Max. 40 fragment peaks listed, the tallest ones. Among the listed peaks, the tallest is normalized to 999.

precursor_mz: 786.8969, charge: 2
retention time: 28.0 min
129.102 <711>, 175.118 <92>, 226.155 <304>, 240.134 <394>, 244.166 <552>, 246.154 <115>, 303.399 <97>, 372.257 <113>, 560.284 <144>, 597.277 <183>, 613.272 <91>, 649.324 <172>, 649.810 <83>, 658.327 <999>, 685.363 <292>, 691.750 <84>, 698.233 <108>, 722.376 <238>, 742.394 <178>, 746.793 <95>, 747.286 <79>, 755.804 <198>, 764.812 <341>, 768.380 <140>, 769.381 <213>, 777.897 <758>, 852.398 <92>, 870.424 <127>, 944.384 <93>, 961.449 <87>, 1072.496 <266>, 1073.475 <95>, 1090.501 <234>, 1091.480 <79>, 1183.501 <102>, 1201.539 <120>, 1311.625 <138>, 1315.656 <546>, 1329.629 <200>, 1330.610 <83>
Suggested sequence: EKPKEEEW(+15.99)EKPK (likely)
Precursor neutral mass: 1571.779 Da
Peaks accounted for:
658.327 → y10^2
777.897 → parent-H2O^2
129.102 → y1-H2O
244.166 → y2
1315.656 → y10
240.134 → b2-H2O
226.155 → y2-H2O
685.363 → y5-H2O
1072.496 → b8
722.376 → y11^2
1090.501 → y8
1329.629 → b10
649.324 → y10-H2O^2
1311.625 → b10-H2O
870.424 → b7
1201.539 → b9
372.257 → y3
1073.475 → y8-NH3
852.398 → b7-H2O
961.449 → y7
649.810 → y10-NH3^2

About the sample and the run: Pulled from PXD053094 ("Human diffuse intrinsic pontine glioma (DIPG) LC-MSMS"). organism=Homo sapiens. Recorded for this sample: material: anti-Flag immunoprecipitate from whole-cell lysate; extract: Flag affinity pull-down, SDS-PAGE gel bands. Proteins were proteolysed with trypsin. Setup: Q Exactive HF, HCD.